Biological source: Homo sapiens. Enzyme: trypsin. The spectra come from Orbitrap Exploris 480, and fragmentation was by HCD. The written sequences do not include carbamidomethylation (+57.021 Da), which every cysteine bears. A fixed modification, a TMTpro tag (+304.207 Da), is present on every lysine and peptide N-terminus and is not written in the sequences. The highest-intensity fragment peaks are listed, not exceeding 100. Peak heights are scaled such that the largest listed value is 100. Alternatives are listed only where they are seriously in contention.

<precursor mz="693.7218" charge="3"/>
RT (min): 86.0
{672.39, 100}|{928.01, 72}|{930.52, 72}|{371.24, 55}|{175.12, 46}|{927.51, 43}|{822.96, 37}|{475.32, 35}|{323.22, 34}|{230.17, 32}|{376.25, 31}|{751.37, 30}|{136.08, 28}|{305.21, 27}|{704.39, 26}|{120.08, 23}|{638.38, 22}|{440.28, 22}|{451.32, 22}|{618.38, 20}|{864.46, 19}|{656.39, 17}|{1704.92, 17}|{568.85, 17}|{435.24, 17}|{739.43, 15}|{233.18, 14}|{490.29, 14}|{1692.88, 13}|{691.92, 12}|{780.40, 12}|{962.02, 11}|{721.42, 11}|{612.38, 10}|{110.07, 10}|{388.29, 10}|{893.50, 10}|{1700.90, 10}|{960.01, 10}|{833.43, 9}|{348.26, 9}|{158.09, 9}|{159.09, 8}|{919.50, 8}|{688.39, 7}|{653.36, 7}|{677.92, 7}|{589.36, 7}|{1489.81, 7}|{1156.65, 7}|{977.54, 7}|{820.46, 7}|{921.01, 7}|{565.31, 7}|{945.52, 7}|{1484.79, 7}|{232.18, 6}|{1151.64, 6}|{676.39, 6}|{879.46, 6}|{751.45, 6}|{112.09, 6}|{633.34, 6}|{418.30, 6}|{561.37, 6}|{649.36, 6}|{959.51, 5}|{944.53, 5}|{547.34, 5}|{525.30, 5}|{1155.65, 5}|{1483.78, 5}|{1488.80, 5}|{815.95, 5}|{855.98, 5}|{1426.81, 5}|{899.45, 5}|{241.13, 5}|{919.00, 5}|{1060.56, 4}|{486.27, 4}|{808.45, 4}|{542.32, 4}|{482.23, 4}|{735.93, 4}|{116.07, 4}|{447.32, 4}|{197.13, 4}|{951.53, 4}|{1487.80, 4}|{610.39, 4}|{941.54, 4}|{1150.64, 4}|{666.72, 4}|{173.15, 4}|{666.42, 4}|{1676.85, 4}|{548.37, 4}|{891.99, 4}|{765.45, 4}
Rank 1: ANVDKVFFDLM(+15.99)R (firm, 99%)
Modifications: oxidation on M11 | Formula: C82[13C]14H153N19[15N]4O25S | Matched intensity: 38% | Cleavages seen: 10 of 11 | Precursor neutral mass: 2078.144 Da | Residues whose order the peaks leave open: L10-M11
Ions assigned:
mz,ion
672.39,prec-CH4SO 3+
371.24,y3-CH4SO
175.12,y1
822.96,b9 2+
376.25,b1
305.21,whole tag
704.39,b4
120.08,imm. F
618.38,b6 2+
656.39,y8-CH4SO 2+
568.85,b5 2+
435.24,y3
490.29,b2
691.92,b7 2+
780.40,y6-CH4SO
348.26,a1
158.09,y1-NH3
688.39,y8 2+
589.36,b3
676.39,a4
112.09,imm. R-NH3
633.34,y5-CH4SO
561.37,a3
486.27,y4-CH4SO
765.45,b8 2+